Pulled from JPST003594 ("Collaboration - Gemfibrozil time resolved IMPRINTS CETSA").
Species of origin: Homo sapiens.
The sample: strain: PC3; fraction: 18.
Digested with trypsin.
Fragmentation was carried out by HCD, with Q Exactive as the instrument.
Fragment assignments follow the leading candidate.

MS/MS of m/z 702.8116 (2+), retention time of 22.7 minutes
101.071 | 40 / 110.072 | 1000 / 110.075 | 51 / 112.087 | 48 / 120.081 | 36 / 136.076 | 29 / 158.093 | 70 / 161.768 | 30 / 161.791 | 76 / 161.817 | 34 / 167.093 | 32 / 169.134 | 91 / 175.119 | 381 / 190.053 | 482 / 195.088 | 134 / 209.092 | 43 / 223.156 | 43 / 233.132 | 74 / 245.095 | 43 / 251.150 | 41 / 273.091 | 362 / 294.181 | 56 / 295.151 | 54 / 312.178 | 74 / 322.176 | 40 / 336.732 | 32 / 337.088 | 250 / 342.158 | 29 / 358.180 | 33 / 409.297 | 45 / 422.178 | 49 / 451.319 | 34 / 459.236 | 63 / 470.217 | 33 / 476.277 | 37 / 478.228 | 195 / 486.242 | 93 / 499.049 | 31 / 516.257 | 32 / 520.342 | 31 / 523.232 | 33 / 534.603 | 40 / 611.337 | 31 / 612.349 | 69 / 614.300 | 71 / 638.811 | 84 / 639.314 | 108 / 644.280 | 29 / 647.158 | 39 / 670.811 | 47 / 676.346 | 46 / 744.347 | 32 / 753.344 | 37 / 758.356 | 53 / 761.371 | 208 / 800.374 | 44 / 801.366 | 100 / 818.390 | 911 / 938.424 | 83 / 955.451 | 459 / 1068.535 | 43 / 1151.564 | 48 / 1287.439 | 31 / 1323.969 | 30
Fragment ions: y1 = 175.119 | y2 = 312.178 | y4 = 486.242 | y5 = 614.300 | y6 = 761.371 | y7 = 818.390 | y8 = 955.451 | y8(2+) = 478.228 | y9 = 1068.535 | b1 = 190.053 | b2 = 337.088 | y1-17 = 158.093 | y2-17 = 295.151 | y6-17 = 744.347 | y7-18 = 800.374 | y7-17 = 801.366 | y8-17 = 938.424 | y10-64 = 1151.564 | b2-64 = 273.091 | b4-64 = 523.232 | a3 = 422.178 | parent-64(2+) = 670.811 | int HG-28 = 167.093 | int HG = 195.088 | int IH-28 = 223.156 | int IH = 251.150 | int HGF = 342.158 | int HGFQ = 470.217 | imm. Q = 101.071 | imm. H = 110.072 | imm. R-17 = 112.087 | imm. F = 120.081
First choice: [+42.0106]-M[+15.9949]M[+15.9949]IHGFQSSHR
P(correct): 0.99
Precursor error: +0.9 ppm
Intensity explained: 79%
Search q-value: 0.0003
From protein: TIP41-like protein (TIPRL, O75663)
Protein positions: 1-11
Order not shown by the fragments: none